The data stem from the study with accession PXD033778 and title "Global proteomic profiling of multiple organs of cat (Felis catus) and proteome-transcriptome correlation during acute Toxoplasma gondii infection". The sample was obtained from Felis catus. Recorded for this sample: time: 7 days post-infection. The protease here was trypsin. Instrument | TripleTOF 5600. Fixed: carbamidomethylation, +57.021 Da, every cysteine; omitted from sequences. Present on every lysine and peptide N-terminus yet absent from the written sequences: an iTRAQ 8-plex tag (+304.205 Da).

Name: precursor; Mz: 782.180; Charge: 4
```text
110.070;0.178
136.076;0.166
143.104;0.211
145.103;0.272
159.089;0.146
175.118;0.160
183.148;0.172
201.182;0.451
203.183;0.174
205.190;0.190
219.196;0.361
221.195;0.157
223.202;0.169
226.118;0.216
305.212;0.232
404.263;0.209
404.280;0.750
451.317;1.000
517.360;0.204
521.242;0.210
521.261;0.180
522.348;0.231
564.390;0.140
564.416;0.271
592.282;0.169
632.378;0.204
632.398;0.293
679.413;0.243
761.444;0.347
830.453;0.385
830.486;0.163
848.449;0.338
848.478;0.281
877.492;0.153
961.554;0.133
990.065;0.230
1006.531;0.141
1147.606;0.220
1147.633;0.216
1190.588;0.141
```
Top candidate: VLDESLADPQAEDRPLVFFDLK
Match confidence: probable, 90%
Runners-up: n/a
Formula: C128[13C]14H225N33[15N]2O43; Calculated monoisotopic mass: 3124.6906 Da; Cleavages seen: 9 of 21; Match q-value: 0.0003; Protein: Promyelocytic leukemia (PML, A0ABI7YN18); Residues: 589-610; Organism: Felis catus; Order taken from the database: A7-D8, P9-Q10, A11-L21
Peak identities:
305.212	whole tag
404.280	b1
451.317	y1
517.360	b2
632.398	b3
761.444	b4
830.453	b5-18
848.478	b5
877.492	y12^2
961.554	b6
990.065	y14^2
1147.606	b8